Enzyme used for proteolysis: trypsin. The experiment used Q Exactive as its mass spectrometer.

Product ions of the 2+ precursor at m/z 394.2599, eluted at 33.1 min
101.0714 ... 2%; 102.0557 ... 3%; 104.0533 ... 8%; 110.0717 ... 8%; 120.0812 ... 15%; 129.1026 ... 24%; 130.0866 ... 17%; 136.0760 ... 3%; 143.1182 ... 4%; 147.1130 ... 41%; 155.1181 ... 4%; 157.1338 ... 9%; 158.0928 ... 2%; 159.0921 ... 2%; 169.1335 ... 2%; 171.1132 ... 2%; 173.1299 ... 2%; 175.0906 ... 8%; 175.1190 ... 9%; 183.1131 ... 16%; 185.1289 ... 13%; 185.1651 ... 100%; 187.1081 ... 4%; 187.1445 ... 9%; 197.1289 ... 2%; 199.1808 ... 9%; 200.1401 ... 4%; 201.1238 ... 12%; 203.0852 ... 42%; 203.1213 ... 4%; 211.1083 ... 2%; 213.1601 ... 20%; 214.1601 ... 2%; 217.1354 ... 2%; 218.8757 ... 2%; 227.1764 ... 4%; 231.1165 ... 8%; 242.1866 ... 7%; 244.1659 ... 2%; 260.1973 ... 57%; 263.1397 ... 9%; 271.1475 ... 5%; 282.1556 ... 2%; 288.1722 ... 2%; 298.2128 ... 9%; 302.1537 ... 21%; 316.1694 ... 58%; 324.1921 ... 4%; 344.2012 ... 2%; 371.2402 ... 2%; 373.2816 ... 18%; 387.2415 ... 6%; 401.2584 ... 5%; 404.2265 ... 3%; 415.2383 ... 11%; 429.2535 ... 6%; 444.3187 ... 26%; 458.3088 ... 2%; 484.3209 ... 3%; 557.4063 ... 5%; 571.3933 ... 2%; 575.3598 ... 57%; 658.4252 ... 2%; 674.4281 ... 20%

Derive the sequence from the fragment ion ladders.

With m/z 394.2599 and charge 2+, the precursor has a neutral mass of 786.505 Da.

Start at 19.018 (water plus a proton) and follow the y series from the C-terminus:
y1 147.1130: +128.0952 = K
y2 260.1973: +113.0843 = L/I
y3 373.2816: +113.0843 = L/I
y4 444.3187: +71.0371 = A
y5 575.3598: +131.0411 = M
y6 674.4281: +99.0683 = V
Gap between the last y ion and the whole peptide (MH+): 113.08 = L/I

We read the b series from the N-terminus, starting from a proton (1.007):
b2 213.1601: +212.1528 = a gap that fits L/I + V (order open)
b3 344.2012: +131.0411 = M
b4 415.2383: +71.0371 = A
From the final b ion to the whole peptide (MH+ minus water): 354.26 = an unassigned stretch

The spectrum matches LVMAIIK, whose calculated mass is 786.504 Da. The masses do not tell L from I, so that choice is not read from the ladders.

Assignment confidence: 99%
Fragment matches: immonium M (104.05); y_1-H2O (129.10); y_1-NH3 (130.09); y_1 (147.11); internal AI-CO (157.13); internal MA-CO (175.09); internal AI (185.13); a_2 (185.17); internal II-CO (199.18); internal MA (203.09); internal VM-CO (203.12); b_2 (213.16); internal II (227.18); internal VM (231.12); y_2-H2O (242.19); y_2 (260.20); internal AII (298.21); internal VMA (302.15); internal MAI (316.17); b_3 (344.20); y_3 (373.28); a_4 (387.24); b_4 (415.24); internal MAII (429.25); y_4 (444.32); y_5 (575.36); y_6 (674.43)